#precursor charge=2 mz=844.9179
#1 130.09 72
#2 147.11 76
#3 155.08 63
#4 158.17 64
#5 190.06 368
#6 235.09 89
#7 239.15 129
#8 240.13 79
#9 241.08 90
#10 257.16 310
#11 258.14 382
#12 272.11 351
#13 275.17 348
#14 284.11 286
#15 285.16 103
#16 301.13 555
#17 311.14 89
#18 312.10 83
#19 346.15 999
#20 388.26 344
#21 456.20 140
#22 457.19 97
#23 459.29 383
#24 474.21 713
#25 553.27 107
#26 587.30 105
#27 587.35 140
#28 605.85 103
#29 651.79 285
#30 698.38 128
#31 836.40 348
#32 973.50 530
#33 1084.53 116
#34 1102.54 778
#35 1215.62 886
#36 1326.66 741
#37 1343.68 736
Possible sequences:
1. [+57.0215]-C[+57.0215]KQLEEEQQALQK (0.75)
Measured neutral mass: 1687.821 Da
Ions assigned: 130.09 y1-NH3, 147.11 y1, 190.06 a1, 257.16 y2-H2O, 258.14 y2-NH3, 275.17 y2, 346.15 b2, 388.26 y3, 456.20 b3-H2O, 457.19 b3-NH3, 459.29 y4, 474.21 b3, 587.30 b4, 587.35 y5, 698.38 y6-NH3, 836.40 p-NH3^2, 973.50 y8, 1084.53 y9-H2O, 1102.54 y9, 1215.62 y10, 1326.66 y11-NH3, 1343.68 y11

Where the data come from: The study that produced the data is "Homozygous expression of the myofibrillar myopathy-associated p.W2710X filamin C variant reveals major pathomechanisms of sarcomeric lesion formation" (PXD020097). Biological source: Mus musculus. Conditions of this sample: material: soleus muscle fiber sarcoplasm, laser-microdissected; extract: tryptic digest. Proteins were digested with trypsin. MS instrument: Q Exactive.